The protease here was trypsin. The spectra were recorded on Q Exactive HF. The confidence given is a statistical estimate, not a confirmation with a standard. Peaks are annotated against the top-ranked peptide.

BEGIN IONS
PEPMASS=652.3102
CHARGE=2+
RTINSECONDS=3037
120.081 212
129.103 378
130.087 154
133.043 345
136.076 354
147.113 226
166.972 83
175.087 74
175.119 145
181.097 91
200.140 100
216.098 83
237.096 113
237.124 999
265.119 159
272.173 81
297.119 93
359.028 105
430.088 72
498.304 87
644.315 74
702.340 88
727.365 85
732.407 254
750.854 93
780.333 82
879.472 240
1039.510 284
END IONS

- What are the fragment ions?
  120.081 imm(F)
129.103 y1-H2O
130.087 y1-NH3
133.043 imm(C(cam))
136.076 imm(Y)
147.113 y1
237.124 a2
265.119 b2
498.304 y4
732.407 y6
879.472 y7
1039.510 y8

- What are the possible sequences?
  {"TYC(cam)FFSHTIK": 0.99}

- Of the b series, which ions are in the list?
  b2.

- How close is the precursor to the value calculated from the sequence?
  The expected m/z is 652.3106, making the error -0.6 ppm.